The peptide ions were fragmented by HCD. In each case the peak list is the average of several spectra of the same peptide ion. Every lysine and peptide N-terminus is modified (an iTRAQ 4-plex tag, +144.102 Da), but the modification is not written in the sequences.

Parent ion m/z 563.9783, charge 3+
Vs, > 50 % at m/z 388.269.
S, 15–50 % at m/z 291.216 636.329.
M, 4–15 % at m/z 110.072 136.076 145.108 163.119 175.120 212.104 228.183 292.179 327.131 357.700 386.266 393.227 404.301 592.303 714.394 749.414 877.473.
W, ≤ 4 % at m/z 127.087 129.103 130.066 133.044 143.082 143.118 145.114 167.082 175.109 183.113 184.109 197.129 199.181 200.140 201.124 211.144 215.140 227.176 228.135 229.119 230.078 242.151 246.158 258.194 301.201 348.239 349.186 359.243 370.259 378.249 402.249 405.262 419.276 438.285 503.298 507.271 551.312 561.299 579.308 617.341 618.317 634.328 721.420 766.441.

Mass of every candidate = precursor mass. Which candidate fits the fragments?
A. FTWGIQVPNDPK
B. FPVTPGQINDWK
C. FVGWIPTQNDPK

FTWGIQVPNDPK, choice A. The b and y ions that match come to 12 for A, 4 for B and 6 for C.

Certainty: high
What each peak is: 291.216 y1 | 388.269 y2 | 503.298 y3 | 617.341 y4 | 714.394 y5 | 357.700 y5^2+ | 292.179 b1 | 393.227 b2 | 579.308 b3 | 636.329 b4 | 749.414 b5 | 877.473 b6 | 370.259 y2-H2O | 349.186 y5-NH3^2+ | 561.299 b3-H2O | 618.317 b4-H2O | 551.312 a3 | 721.420 a5 | 184.109 PN-CO internal | 197.129 VP internal | 200.140 QV-CO internal | 212.104 PN internal | 228.135 QV internal | 230.078 ND internal | 242.151 IQ internal | 327.131 PND internal | 145.108 tag ion